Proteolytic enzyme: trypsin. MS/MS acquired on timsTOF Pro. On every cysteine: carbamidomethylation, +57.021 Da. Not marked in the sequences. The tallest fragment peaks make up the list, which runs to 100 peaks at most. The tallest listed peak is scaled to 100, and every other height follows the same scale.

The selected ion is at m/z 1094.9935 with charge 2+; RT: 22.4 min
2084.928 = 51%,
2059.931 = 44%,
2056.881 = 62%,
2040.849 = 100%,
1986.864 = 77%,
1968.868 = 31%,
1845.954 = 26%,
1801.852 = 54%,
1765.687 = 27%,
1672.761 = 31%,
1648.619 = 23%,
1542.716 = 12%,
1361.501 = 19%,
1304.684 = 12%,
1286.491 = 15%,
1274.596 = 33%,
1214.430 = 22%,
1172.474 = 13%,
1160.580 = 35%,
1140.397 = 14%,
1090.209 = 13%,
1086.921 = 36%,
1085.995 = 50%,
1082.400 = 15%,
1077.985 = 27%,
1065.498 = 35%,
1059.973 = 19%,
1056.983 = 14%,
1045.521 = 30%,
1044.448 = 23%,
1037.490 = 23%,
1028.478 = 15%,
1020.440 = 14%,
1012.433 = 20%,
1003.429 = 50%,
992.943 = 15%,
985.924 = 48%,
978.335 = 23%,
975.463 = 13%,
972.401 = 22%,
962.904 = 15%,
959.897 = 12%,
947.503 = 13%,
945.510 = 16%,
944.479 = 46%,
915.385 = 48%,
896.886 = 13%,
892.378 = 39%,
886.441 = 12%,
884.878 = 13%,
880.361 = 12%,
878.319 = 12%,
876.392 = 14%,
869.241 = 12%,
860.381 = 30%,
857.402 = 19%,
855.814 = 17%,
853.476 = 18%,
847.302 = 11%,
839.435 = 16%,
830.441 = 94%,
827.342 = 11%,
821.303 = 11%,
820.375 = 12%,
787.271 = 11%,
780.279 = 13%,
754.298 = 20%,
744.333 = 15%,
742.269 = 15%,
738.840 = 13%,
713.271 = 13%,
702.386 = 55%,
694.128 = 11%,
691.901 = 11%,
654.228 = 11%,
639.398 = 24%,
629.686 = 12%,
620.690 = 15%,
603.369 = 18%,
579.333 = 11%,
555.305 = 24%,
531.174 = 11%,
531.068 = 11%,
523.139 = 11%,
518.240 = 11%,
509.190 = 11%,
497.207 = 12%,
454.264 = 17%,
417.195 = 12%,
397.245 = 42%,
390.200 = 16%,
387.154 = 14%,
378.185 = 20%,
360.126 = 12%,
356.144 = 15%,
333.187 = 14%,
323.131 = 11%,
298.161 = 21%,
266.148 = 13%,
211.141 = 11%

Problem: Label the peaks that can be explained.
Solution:
518.240 y_5
397.245 b_4
454.264 b_5
555.305 b_6
702.386 b_7
830.441 b_8
944.479 b_9
1045.521 b_10
1160.580 b_11
1274.596 b_12
1542.716 b_15
1986.864 b_19
1012.433 y_10-NH3
266.148 b_3-H2O
1968.868 b_19-H2O
2040.849 b_20-NH3
1085.995 prec-H2O^2

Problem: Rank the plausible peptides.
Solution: VSPIGTFQNTDNGPNEEADAL (very strong, 99%)